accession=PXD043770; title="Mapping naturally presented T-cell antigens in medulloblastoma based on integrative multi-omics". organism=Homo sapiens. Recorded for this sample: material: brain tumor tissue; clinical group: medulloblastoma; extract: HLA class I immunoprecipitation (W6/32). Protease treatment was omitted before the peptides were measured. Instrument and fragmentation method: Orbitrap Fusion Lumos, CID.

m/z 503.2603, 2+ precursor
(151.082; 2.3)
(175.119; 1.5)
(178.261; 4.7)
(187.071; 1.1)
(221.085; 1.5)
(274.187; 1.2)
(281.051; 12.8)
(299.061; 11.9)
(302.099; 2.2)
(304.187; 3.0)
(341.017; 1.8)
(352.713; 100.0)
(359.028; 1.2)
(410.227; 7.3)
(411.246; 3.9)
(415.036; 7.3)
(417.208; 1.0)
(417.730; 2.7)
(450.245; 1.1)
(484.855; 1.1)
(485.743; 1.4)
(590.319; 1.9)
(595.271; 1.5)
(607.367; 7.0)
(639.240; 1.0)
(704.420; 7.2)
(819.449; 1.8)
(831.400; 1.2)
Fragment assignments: 175.119 is y1, 274.187 is y2, 411.246 is y3, 607.367 is y5, 304.187 is y5(2+), 704.420 is y6, 352.713 is y6(2+), 819.449 is y7, 410.227 is y7(2+), 187.071 is b2, 302.099 is b3, 595.271 is b6, 831.400 is b8
Best candidate: GEDPPVHVR
Confidence: confident, 99%
Alternatives: none
Modifications: none
Molecular formula: C43H68N14O14
Monoisotopic mass: 1004.5039 Da
Precursor mass error: +2.1 ppm
Share of listed intensity explained: 72%
Bond coverage: 6 of 8
Protein: Nephrocystin-4 (NPHP4, O75161)
Position in protein: 1165-1173
Species: Homo sapiens
Precursor neutral mass: 1004.506 Da